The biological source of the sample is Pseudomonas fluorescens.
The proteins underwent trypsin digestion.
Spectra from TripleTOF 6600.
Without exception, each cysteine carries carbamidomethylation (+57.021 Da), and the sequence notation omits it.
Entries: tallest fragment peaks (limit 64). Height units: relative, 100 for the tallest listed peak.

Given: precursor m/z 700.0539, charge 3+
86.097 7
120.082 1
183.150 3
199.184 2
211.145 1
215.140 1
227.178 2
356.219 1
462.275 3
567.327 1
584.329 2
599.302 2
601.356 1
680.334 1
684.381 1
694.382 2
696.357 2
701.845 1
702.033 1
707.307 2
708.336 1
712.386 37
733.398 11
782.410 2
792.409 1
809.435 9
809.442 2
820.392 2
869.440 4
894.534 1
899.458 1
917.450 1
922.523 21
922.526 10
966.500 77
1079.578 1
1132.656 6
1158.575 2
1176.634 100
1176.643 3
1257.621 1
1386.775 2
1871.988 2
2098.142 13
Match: LIELDQPLPLPSYEMVLK, probability 0.99
PTMs: none
Chemical formula: C98H160N20O28S
Monoisotopic mass: 2097.1432 Da
Precursor error: -1.6 ppm
Explained intensity: 84%
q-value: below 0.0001
Source protein: Glycine--tRNA ligase alpha subunit (glyQ, Q3KKF2)
Organism: Pseudomonas fluorescens
Identified fragments:
86.097 7 imm(L/I)
120.082 1 none
183.150 3 internal-PL-CO
199.184 2 a2+
211.145 1 internal-PL
215.140 1 none
227.178 2 b2+
356.219 1 b3+
462.275 3 none
567.327 1 none
584.329 2 b5+
599.302 2 none
601.356 1 none
680.334 1 none
684.381 1 none
694.382 2 parent-NH3+++
696.357 2 none
701.845 1 none
702.033 1 none
707.307 2 internal-PSYEMV
708.336 1 none
712.386 37 b6+
733.398 11 none
782.410 2 y6+
792.409 1 b7-NH3+
809.435 9 none
809.442 2 b7+
820.392 2 none
869.440 4 y7+
894.534 1 a8+
899.458 1 none
917.450 1 none
922.523 21 b8+
922.526 10 none
966.500 77 y8+
1079.578 1 y9+
1132.656 6 b10+
1158.575 2 none
1176.634 100 y10+
1176.643 3 none
1257.621 1 none
1386.775 2 y12+
1871.988 2 y16+
2098.142 13 parent+